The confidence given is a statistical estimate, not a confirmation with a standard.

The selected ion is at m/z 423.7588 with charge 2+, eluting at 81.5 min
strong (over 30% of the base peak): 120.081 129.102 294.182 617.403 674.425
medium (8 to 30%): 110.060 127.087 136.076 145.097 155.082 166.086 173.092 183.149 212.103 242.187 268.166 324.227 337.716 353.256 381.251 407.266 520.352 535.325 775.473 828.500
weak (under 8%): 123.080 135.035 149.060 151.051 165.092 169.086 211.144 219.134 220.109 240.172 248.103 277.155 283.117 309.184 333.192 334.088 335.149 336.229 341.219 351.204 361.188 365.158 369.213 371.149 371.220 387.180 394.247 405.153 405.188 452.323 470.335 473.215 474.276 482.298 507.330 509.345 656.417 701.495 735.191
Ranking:
#1 ATGPLLKF	confident, 99%
Mods: none; Formula: C41H67N9O10; Calculated monoisotopic mass: 845.5011 Da; Bonds covered: 7 of 7; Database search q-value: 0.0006; Organism: Homo sapiens
Assigned peaks:
166.086: y1
294.182: y2
407.266: y3
520.352: y4
617.403: y5
674.425: y6
337.716: y6++
775.473: y7
173.092: b2
341.219: b7++
277.155: y2-NH3
155.082: b2-H2O
212.103: b3-H2O
535.325: b6-H2O
145.097: a2
183.149: internal PL-CO
211.144: internal PL
242.187: internal LK
268.166: internal GPL
324.227: internal PLL
369.213: internal TGPL
381.251: internal GPLL
452.323: internal PLLK
120.081: F immonium

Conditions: Taxon: Homo sapiens. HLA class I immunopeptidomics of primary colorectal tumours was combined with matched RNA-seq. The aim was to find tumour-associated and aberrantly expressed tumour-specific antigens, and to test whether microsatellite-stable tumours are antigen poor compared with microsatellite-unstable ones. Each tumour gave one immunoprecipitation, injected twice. Protease treatment was omitted before the peptides were measured. Source instrument: Orbitrap Ascend.